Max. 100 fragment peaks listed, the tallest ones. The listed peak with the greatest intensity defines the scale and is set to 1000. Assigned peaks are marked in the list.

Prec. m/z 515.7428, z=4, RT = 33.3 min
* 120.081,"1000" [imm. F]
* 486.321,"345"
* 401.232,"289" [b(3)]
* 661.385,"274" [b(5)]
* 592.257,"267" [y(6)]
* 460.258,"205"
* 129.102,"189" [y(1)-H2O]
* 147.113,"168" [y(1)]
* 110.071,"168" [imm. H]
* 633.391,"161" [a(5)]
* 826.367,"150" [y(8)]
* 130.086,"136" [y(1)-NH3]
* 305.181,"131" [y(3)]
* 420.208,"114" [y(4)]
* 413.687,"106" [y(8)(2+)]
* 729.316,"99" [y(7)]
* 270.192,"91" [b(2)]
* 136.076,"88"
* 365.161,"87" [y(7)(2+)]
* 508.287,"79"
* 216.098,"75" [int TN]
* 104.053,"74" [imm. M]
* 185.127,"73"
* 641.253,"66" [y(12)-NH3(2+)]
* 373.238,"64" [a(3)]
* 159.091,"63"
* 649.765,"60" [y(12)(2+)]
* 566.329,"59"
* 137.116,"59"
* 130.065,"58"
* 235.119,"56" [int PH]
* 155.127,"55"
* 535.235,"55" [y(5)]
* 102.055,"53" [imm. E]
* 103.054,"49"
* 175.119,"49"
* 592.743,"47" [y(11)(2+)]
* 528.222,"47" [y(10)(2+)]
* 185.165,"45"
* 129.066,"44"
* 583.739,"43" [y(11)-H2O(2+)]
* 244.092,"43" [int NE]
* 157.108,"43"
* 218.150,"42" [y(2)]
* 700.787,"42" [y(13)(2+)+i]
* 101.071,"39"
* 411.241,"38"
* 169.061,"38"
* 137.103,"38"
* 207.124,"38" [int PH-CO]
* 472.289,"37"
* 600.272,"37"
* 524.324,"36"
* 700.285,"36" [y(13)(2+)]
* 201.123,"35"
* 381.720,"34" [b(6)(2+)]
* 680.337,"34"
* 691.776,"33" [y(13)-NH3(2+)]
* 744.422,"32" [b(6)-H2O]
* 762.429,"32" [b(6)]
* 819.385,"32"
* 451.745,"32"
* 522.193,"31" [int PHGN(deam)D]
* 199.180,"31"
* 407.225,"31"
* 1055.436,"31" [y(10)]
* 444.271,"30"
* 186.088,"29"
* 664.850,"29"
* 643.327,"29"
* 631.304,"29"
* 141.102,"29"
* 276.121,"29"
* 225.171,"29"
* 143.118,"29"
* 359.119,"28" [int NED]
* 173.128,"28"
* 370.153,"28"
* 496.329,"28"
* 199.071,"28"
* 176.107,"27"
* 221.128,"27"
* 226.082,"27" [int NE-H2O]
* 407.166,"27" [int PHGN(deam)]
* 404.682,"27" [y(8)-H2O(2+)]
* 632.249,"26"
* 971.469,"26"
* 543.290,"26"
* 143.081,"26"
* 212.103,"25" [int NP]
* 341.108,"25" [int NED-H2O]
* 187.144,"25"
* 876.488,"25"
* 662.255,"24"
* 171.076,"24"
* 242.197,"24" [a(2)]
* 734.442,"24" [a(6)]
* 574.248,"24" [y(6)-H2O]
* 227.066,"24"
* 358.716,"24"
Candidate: RIMLFTNEDNPHGN(deam)DSAK
Estimated confidence: firm, 99%
Molecular formula: C86H134N26O31S; Share of listed intensity explained: 66%; Protein: X-ray repair cross-complementing protein 6 (XRCC6, P12956); Residues: 165-182; Observed mass: 2058.942 Da

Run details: The biological source of the sample is Homo sapiens. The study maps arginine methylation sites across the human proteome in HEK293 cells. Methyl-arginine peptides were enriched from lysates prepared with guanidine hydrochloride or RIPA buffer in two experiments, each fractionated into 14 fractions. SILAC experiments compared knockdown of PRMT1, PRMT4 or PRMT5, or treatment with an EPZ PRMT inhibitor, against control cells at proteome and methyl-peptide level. The protease used was trypsin. Fragmentation technique: HCD.